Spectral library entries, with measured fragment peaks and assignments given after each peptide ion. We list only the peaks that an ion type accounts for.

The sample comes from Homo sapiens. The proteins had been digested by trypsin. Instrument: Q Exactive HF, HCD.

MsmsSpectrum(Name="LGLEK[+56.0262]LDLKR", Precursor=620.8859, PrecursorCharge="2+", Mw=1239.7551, mass_to_charge=np.array([86.097,102.056,112.088,143.119,171.113,175.120,215.139,243.134,270.219,284.199,296.162,298.214,300.155,303.216,314.171,413.244,414.770,416.300,427.259,470.287,479.292,484.280,514.307,531.329,535.834,555.338,564.344,597.363,611.880,644.412,810.518,825.472,828.535,939.560,957.574,1070.668,1127.672]), I=np.array([999,70,40,145,142,479,76,52,71,131,76,101,52,159,49,67,115,220,61,146,167,62,36,287,289,40,416,63,94,435,80,46,466,65,387,45,146]), label=["L/I immonium","E immonium","R-NH3 immonium","a2","b2","y1","internal-LE-CO","internal-LE","internal-K[+56.0262]L-CO","b3","internal-EK[+56.0262]-H2O","internal-K[+56.0262]L","internal-GLE","y2","internal-EK[+56.0262]","b4","y6^2+","y3","internal-LEK[+56.0262]","y7-H2O^2+","y7^2+","internal-GLEK[+56.0262]","y4-NH3","y4","y8^2+","y9-H2O^2+","y9^2+","b5","parent-H2O^2+","y5","y6-H2O","b7","y6","y7-H2O","y7","y8","y9"])
Reliability: 90%

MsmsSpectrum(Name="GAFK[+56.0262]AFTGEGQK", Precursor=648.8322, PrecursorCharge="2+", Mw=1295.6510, mass_to_charge=np.array([101.072,120.081,129.066,129.103,130.087,147.113,228.171,256.166,257.162,258.147,275.173,276.135,315.169,332.196,372.151,403.235,460.254,461.241,503.299,511.271,518.258,531.296,584.806,601.289,602.279,619.305,639.839,748.364,766.375,819.403,820.395,837.411,965.491,1003.517,1004.502,1021.538,1168.614]), I=np.array([54,596,33,174,38,93,55,83,25,25,23,93,49,324,23,135,68,49,29,90,233,44,47,31,29,285,21,39,524,62,54,999,259,22,21,204,36]), label=["a2","F immonium","b2","y1-H2O","y1-NH3","y1","internal-K[+56.0262]A-CO","internal-K[+56.0262]A","y2-H2O","y2-NH3","y2","b3","y3-NH3","y3","internal-GEGQ","internal-AFK[+56.0262]","b4","y4","a5","y9^2+","y5","b5","y10^2+","y6-H2O","y6-NH3","y6","parent-H2O^2+","y7-H2O","y7","b8-NH3","y8-NH3","y8","b9","y9-H2O","b10-H2O","y9","y10"])
Reliability: 90%